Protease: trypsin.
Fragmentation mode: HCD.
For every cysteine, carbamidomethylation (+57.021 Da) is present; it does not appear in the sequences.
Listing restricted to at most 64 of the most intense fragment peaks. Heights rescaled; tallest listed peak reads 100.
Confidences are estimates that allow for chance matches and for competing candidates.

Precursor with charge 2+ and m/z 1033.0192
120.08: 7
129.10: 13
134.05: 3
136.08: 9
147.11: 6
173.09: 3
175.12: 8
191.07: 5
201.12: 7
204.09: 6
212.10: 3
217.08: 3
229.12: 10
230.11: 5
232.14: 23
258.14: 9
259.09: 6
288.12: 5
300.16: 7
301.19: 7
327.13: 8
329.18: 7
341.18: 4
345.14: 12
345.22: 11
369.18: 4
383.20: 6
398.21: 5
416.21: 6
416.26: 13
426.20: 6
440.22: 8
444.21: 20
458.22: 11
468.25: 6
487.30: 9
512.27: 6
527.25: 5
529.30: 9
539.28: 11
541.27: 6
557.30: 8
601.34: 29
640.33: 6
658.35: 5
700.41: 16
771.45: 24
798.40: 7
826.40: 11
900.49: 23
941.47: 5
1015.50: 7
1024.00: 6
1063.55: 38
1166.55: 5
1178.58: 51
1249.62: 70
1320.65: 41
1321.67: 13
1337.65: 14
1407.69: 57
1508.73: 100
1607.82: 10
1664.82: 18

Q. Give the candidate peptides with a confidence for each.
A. {"IDATGVTSAADYEAVNAAIGR": "99%"}

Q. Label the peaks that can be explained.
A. y1 at 175.12, y2 at 232.14, y3 at 345.22, y4 at 416.26, y5 at 487.30, y6 at 601.34, y7 at 700.41, y8 at 771.45, y9 at 900.49, y10 at 1063.55, y11 at 1178.58, y12 at 1249.62, y13 at 1320.65, y14 at 1407.69, y15 at 1508.73, y16 at 1607.82, y17 at 1664.82, b2 at 229.12, b3 at 300.16, b5 at 458.22, b6 at 557.30, b7 at 658.35, b4-H2O at 383.20, b5-H2O at 440.22, b6-H2O at 539.28, b7-H2O at 640.33, b9-H2O at 798.40, a2 at 201.12, parent-H2O++ at 1024.00, internal-AT at 173.09, internal-ATG-H2O at 212.10, internal-ATG at 230.11, internal-TGV at 258.14, internal-DAT at 288.12, internal-ATGV at 329.18, internal-DATG at 345.14, imm Y at 136.08

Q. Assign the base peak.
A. Peak m/z 1508.73 -> y15: the last 15 residues (TSAADYEAVNAAIGR), charge 1+.

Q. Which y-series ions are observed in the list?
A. y1, y2, y3, y4, y5, y6, y7, y8, y9, y10, y11, y12, y13, y14, y15, y16 and y17.

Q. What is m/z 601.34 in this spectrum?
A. The signal at m/z 601.34 corresponds to y6, namely the last 6 residues (NAAIGR), charge 1+.